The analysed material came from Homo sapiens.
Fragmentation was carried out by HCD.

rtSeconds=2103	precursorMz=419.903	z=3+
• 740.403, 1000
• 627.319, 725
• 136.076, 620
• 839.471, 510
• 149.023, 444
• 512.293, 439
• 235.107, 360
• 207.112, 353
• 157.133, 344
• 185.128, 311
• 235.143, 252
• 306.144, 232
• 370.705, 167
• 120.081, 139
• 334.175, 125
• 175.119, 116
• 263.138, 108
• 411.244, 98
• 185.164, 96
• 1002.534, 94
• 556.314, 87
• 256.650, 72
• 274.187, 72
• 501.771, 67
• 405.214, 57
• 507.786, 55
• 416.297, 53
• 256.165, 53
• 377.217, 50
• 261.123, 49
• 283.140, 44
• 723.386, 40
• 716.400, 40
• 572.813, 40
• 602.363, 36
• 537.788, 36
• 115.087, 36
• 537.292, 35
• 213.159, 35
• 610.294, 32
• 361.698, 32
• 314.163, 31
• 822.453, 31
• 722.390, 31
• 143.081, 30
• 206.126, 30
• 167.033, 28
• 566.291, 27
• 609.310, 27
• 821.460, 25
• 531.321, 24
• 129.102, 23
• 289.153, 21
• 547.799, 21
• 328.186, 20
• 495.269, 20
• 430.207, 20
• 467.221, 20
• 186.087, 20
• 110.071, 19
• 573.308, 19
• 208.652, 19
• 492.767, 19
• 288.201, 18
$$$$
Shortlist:
1) IAAYVIDTHVR (prob. 99%)
Cleavages seen: 10 of 10
Protein: Cell adhesion molecule CEACAM21 (CEACAM21, Q3KPI0)
Order taken from the database: none
What each peak is:
740.403 y6
627.319 y5
136.076 imm Y
839.471 y7
512.293 y4
235.107 int(AY)
207.112 int(AY-CO)
157.133 a2
185.128 b2
235.143 int(YV-CO)
306.144 int(AAY)
370.705 y6++
334.175 int(AYV)
175.119 y1
263.138 int(YV)
411.244 y3
185.164 int(VI-CO)
1002.534 y8
256.650 y4++
274.187 y2
501.771 y8++
405.214 int(AAYV)
256.165 b3
572.813 y10++
115.087 int(AA-CO)
537.292 y9++
213.159 int(VI)
610.294 y5-NH3
361.698 y6-H2O++
314.163 y5++
822.453 y7-NH3
722.390 y6-H2O
143.081 int(AA)
206.126 y3++
609.310 y5-H2O
821.460 y7-H2O
328.186 int(VID)
495.269 y4-NH3
467.221 int(IDTH)
110.071 imm H